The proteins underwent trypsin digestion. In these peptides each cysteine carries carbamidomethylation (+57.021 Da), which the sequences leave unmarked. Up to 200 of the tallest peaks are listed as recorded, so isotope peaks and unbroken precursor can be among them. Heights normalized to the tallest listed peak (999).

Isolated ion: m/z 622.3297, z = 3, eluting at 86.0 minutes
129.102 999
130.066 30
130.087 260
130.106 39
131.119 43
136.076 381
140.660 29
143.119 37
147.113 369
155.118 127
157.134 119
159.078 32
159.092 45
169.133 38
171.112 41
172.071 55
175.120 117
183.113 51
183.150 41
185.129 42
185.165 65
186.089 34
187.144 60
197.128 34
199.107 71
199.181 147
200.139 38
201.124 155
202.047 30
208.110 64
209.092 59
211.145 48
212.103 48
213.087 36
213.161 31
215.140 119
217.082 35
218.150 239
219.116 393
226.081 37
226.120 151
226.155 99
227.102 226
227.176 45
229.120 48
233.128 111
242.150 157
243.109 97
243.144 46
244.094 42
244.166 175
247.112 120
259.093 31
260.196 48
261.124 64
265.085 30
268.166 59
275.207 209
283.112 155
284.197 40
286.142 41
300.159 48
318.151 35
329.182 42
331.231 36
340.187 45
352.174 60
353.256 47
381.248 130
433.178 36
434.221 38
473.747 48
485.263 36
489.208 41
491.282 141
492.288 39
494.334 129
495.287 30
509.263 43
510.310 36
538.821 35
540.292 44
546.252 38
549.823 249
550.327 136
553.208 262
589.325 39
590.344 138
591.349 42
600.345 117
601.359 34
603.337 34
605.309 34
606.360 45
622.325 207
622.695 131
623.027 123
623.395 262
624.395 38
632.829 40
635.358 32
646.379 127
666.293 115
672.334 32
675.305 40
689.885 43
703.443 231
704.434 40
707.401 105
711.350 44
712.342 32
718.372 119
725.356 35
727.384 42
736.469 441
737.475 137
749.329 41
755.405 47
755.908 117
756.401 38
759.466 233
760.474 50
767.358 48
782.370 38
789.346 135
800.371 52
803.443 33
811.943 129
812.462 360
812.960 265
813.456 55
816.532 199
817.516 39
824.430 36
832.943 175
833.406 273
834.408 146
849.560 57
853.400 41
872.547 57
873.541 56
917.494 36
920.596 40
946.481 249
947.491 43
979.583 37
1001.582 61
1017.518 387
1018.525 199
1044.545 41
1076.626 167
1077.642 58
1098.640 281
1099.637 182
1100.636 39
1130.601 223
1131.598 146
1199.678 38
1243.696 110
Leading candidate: M(+15.99)VADLENPYILVTDKK (99%)
Modified residues: oxidation on M1
Error: +1.1 ppm
Precursor neutral mass: 1863.967 Da
Order not shown by the fragments: M1-V2, T13-D14
Matched peaks: 129.10 [y1-H2O], 130.09 [y1-NH3], 130.11 [y1-H2O isotope], 136.08 [imm Y], 147.11 [y1], 183.11 [b2-CH4SO], 219.12 [a2], 247.11 [b2], 275.21 [y2], 286.14 [int(VAD)], 318.15 [b3], 433.18 [b4], 491.28 [y4], 492.29 [y4 isotope], 538.82 [y9++], 540.29 [y14+++], 546.25 [b5], 590.34 [y5], 591.35 [y5 isotope], 675.31 [b6], 703.44 [y6], 789.35 [b7], 816.53 [y7], 979.58 [y8], 1076.63 [y9]
Likely co-fragmented peptide: KNPLGLIIALDENKEAK, 3+, precursor 622.69. Ions: 218.15 [y2], 243.14 [b2], 718.37 [y6], 736.47 [b7], 833.41 [y7], 849.56 [b8], 920.60 [b9], 946.48 [y8], 1017.52 [y9], 1130.60 [y10], 1243.70 [y11]